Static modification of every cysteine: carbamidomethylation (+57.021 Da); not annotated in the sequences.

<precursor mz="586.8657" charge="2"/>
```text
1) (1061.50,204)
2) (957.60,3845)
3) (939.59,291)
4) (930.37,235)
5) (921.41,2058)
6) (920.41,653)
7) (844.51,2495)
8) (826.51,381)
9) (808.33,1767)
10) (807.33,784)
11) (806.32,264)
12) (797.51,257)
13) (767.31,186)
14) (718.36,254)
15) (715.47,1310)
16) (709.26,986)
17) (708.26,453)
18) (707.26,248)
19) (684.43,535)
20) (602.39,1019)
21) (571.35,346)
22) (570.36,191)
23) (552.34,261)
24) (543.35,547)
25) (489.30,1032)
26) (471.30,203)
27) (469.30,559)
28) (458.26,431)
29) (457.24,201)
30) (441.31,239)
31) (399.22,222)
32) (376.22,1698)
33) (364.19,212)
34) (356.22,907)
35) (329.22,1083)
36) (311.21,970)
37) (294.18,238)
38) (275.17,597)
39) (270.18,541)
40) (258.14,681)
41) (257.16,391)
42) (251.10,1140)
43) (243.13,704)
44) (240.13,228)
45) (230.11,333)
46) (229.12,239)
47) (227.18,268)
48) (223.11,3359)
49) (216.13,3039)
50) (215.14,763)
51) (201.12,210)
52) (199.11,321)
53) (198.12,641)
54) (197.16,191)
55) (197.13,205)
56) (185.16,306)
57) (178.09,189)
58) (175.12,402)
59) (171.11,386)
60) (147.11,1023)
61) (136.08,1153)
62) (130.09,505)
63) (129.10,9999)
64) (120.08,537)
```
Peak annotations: 129.10 [y1-H2O] | 130.09 [y1-NH3] | 147.11 [y1] | 197.13 [int LT-H2O] | 198.12 [b2-H2O] | 199.11 [b2-NH3] | 215.14 [int LT] | 216.13 [b2] | 227.18 [int LL] | 230.11 [int TQ] | 243.13 [int LE] | 257.16 [y2-H2O] | 258.14 [y2-NH3] | 275.17 [y2] | 311.21 [b3-H2O] | 329.22 [b3] | 356.22 [int LEL] | 376.22 [y3] | 458.26 [b4] | 469.30 [int LELL] | 471.30 [y4-H2O] | 489.30 [y4] | 543.35 [y9^2] | 571.35 [b5] | 602.39 [y5] | 684.43 [b6] | 715.47 [y6] | 797.51 [b7] | 826.51 [y7-H2O] | 844.51 [y7] | 939.59 [y8-H2O] | 957.60 [y8]
Putative peptide: SKLELLLTQK
How sure: almost certain
Monoisotopic mass: 1171.7176 Da
Intensity explained: 67%
Backbone bonds with an ion: 9 of 9
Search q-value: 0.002
Observed mass: 1171.717 Da
Peptide ends: one end was not made by the enzyme
Residues whose order the peaks leave open: none

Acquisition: Conditions of this sample: organism: Metallosphaera javensis and Candidatus Micrarchaeota ARM-1; material: whole cells; treatment: co-culture with symbiont ARM-1. The protein sample was treated with trypsin for digestion. Instrument: Orbitrap Exploris 480; fragmentation: HCD.